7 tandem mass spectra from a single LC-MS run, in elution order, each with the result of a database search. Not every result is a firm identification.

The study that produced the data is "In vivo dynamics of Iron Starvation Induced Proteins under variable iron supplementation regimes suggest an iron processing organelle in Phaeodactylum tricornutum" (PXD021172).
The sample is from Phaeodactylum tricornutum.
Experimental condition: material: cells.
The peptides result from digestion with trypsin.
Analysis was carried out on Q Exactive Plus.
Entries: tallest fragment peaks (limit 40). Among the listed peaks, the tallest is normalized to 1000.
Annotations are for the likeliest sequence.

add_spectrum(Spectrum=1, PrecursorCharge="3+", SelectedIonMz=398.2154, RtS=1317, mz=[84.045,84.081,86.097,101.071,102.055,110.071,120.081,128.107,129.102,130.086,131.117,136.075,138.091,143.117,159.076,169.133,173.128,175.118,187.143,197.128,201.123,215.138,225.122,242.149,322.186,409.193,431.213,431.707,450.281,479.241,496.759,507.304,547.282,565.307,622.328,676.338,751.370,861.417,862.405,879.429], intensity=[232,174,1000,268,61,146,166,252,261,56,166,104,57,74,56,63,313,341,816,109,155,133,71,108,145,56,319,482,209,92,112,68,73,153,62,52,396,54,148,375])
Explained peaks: {"86.097": "Imm-L/I", "187.143": "int. TL-CO", "431.707": "y6-NH3 2+", "751.370": "y5", "879.429": "y6", "175.118": "y1", "431.213": "y6-H2O 2+", "173.128": "a2", "101.071": "Imm-Q", "84.045": "Imm-Q-NH3", "450.281": "y3", "84.081": "Imm-K-NH3", "120.081": "Imm-F", "201.123": "b2", "565.307": "y4", "862.405": "y6-NH3", "322.186": "y2", "215.138": "int. TL", "496.759": "y7 2+", "197.128": "int. TL-H2O", "242.149": "int. LQ", "547.282": "y8 2+", "861.417": "y6-H2O"}
Likeliest peptide: VTLQE(cam)DKFR
Confidence: 45%
Alternative assignments: VTLQED(cam)KFR (prob. 25%)
Too few site-determining ions to place the modification firmly.

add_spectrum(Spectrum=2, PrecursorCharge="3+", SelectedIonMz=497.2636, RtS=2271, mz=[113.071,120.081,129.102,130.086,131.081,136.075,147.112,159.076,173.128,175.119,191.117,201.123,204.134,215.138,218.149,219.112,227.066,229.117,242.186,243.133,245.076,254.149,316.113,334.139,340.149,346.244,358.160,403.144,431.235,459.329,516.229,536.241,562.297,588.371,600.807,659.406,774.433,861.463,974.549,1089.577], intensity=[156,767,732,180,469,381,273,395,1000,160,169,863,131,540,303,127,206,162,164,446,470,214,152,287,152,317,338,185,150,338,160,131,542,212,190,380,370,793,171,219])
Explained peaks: {"861.463": "y8", "129.102": "y1-H2O", "131.081": "a2", "159.076": "b2", "659.406": "y6", "774.433": "y7", "358.160": "int. IED", "459.329": "y4", "346.244": "y3", "147.112": "y1", "1089.577": "y10", "254.149": "b3-H2O", "588.371": "y5", "600.807": "y11-H2O 2+", "403.144": "int. SDAE", "130.086": "y1-NH3", "974.549": "y9", "516.229": "b5", "340.149": "int. IED-H2O", "316.113": "int. DAE", "431.235": "y8 2+", "204.134": "y2"}
Likeliest peptide: ASIEDLSDAELK(me)GK
Confidence: 85%
Monoisotopic mass: 1488.7672 Da
Protein match: Phosphoglycerate kinase (PGK1, Q9M7P7)
Order taken from the database: A1-S2, I3-E4

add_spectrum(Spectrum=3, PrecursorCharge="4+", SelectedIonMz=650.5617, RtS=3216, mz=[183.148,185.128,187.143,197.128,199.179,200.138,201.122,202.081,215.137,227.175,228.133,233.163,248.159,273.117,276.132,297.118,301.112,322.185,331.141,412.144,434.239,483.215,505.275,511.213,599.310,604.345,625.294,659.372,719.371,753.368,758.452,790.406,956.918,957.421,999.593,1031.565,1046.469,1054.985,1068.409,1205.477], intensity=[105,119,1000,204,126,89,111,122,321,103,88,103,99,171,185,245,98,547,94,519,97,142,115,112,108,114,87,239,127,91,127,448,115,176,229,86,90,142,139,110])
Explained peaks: {"187.143": "a2", "322.185": "y2", "215.137": "b2", "197.128": "b2-H2O", "957.421": "y16 2+ iso1", "1054.985": "y18 2+", "1068.409": "y9", "956.918": "y16 2+", "1205.477": "y10", "1046.469": "y18-NH3 2+"}
Likeliest peptide: TLFQPVLELTHNHGTENDDDFR selected as M+1
Confidence: 90%
Monoisotopic mass: 2597.2146 Da
Protein match: Lactoylglutathione lyase (GLXI, B7G085)
Order taken from the database: T1-L2, F3-Q4, P5-V6, L7-N12, G14-D20, F21-R22

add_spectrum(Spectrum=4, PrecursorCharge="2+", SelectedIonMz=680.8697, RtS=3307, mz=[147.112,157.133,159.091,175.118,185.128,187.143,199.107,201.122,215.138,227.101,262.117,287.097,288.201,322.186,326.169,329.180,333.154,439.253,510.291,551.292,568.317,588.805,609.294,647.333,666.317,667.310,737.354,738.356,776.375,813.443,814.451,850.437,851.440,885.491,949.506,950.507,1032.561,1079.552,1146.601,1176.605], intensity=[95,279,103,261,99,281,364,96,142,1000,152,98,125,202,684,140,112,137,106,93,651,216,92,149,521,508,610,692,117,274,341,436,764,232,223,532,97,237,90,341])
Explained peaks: {"851.440": "y8 iso1", "738.356": "y7 iso1", "326.169": "int. PEV", "737.354": "y7", "950.507": "y9 iso1", "666.317": "y6", "850.437": "y8", "157.133": "a2", "175.118": "y1", "949.506": "y9", "322.186": "y2", "329.180": "int. LAGS", "439.253": "int. LPEV", "510.291": "b5", "185.128": "b2", "609.294": "y5"}
Likeliest peptide: ALPEVLAGSAEFR selected as M+1
Confidence: 99%
Monoisotopic mass: 1358.7194 Da
Protein match: J domain-containing protein (PHATRDRAFT_27039, B7FXR6)
Order taken from the database: A1-L2, P3-E4, S9-E11

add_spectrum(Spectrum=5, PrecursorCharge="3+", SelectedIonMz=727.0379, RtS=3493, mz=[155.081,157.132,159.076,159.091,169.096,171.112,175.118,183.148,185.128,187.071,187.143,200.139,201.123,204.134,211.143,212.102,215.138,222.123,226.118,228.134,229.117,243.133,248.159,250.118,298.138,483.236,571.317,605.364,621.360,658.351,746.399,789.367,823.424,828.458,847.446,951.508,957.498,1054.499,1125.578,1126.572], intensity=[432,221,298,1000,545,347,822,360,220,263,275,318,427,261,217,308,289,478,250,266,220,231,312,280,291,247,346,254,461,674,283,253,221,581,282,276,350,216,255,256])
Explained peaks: {"175.118": "y1", "658.351": "y6", "828.458": "y8", "957.498": "y9", "571.317": "y5", "298.138": "int. PAE", "746.399": "b6", "1126.572": "y11 iso1", "1125.578": "y11"}
Likeliest peptide: KFIVEEFC(cam)PAEGISPEGLR selected as M+1
Confidence: 90%
Monoisotopic mass: 2177.0827 Da
Protein match: Uncharacterized protein (PTTT1_LOCUS4324, A0A8J9WZW6)
Order taken from the database: K1-E6, F7-C8, P9-A10, G12-I13, P15-L18

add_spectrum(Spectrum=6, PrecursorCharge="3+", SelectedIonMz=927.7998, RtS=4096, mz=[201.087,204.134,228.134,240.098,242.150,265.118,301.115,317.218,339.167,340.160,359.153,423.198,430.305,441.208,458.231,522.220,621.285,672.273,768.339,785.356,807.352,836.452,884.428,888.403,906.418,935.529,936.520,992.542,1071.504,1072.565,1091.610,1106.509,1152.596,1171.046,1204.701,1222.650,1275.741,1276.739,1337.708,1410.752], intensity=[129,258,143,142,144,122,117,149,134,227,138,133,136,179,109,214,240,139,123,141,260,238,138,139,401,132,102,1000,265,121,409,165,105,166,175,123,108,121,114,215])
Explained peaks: nothing assigned
Likeliest peptide: unassigned

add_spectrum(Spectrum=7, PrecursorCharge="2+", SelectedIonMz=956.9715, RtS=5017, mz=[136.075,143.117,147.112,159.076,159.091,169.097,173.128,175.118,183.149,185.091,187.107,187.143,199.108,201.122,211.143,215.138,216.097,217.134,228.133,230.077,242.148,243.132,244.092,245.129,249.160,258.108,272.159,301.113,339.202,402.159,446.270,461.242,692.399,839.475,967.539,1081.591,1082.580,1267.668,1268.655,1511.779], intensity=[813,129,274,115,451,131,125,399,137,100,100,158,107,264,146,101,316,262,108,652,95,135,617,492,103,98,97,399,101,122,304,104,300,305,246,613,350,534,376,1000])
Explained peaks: {"1511.779": "y12", "244.092": "b2", "1081.591": "y9", "1267.668": "y10", "245.129": "int. PF", "159.091": "Imm-W", "175.118": "y1", "301.113": "b3", "216.097": "a2", "839.475": "y7", "446.270": "y4", "692.399": "y6", "201.122": "int. SL", "217.134": "int. PF-CO", "967.539": "y8", "173.128": "int. SL-CO", "402.159": "b4", "159.076": "int. GT", "199.108": "int. TP", "272.159": "int. ASL"}
Likeliest peptide: (cam)-ADGTPFWNQFFVASLR
Confidence: 60%
Alternative assignments: AD(cam)GTPFWNQFFVASLR (prob. 10%)
Too few site-determining ions to place the modification firmly.